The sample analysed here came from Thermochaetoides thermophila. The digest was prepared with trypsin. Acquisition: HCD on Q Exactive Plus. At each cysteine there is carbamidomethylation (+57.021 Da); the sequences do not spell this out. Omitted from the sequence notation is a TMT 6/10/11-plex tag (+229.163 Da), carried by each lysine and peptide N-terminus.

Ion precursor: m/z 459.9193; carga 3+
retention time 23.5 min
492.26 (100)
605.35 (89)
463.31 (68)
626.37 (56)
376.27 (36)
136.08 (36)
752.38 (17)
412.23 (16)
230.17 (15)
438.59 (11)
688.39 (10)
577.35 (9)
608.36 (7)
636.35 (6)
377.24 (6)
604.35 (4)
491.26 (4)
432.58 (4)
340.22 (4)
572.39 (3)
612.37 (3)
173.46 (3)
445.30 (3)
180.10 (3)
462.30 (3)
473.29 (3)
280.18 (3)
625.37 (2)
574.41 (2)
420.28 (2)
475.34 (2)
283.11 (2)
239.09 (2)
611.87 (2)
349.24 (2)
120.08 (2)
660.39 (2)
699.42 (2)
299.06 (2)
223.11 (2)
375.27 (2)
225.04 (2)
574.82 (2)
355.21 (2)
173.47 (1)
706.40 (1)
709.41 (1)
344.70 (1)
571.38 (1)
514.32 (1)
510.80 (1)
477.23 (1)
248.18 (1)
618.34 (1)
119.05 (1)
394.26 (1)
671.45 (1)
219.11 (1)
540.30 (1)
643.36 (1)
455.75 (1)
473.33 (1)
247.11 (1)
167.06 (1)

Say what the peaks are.
120.08 [immonium F] | 136.08 [immonium Y] | 230.17 [tag ion] | 349.24 [a1] | 376.27 [y1] | 377.24 [b1] | 438.59 [p-CH4SO+++] | 445.30 [y2-H2O] | 463.31 [y2] | 492.26 [b2] | 577.35 [a3] | 605.35 [b3] | 608.36 [y3-H2O] | 626.37 [y3] | 688.39 [b4-CH4SO] | 709.41 [y4-CH4SO] | 752.38 [b4]

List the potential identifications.
FDLM(ox)YSK, 0.99

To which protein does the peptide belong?
Tubulin alpha chain (CTHT_0073290, G0SHT4, Chaetomium thermophilum), residues 401 to 407 (shared; other genes: 1).